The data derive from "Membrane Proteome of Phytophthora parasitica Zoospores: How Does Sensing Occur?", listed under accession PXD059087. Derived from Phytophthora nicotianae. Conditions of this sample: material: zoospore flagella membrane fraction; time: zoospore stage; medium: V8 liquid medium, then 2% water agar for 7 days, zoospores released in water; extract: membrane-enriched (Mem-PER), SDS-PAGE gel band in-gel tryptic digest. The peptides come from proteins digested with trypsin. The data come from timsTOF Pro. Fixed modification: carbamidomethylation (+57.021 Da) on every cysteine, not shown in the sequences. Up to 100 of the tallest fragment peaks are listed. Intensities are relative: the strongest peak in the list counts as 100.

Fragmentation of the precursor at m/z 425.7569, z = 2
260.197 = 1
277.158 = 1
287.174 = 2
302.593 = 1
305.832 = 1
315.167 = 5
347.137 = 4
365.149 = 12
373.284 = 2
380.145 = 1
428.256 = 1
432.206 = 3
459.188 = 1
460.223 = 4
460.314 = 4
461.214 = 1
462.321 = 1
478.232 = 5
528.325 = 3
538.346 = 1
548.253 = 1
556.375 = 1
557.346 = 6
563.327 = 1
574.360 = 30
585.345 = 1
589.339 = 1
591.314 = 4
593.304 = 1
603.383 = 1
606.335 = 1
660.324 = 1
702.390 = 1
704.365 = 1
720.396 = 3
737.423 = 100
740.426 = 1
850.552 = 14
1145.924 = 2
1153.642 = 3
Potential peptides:
#1 IYNSLIK | 80%
#2 IYNSILK | 15%
Observed mass: 849.499 Da
Peak assignments (top candidate): 260.197 = y2 | 277.158 = b2 | 315.167 = NSL internal | 347.137 = YNS-H2O internal | 365.149 = YNS internal | 373.284 = y3 | 428.256 = NSLI internal | 460.223 = b4-H2O | 460.314 = y4 | 461.214 = b4-NH3 | 478.232 = b4 | 574.360 = y5 | 591.314 = b5 | 720.396 = y6-NH3 | 737.423 = y6